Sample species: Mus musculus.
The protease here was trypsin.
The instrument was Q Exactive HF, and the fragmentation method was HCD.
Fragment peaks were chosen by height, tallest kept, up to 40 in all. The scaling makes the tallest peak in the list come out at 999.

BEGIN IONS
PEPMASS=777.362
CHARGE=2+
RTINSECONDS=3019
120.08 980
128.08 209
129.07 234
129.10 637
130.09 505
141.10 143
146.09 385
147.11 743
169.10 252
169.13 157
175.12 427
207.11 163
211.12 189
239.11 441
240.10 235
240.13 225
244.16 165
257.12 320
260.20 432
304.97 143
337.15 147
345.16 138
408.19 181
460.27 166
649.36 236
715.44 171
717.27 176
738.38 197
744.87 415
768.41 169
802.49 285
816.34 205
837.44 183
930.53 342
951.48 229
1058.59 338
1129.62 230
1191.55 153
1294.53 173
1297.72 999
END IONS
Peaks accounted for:
| m/z | ion |
|---|---|
| 147.11 | y1 |
| 260.20 | y2 |
| 460.27 | y4 |
| 738.38 | y6 |
| 837.44 | y7 |
| 1191.55 | y10 |
| 717.27 | b6 |
| 816.34 | b7 |
| 1294.53 | b11 |
| 129.10 | y1-H2O |
| 130.09 | y1-NH3 |
| 345.16 | b3-H2O |
| 207.11 | a2 |
| 120.08 | immonium F |
Peptide matches:
- FSQC[Carbamidomethyl]GHVMFAEIK - 99%
PTMs: carbamidomethylation on C4; Molecular formula: C69H104N18O19S2; Explained intensity: 40%; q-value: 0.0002; Observed mass: 1552.709 Da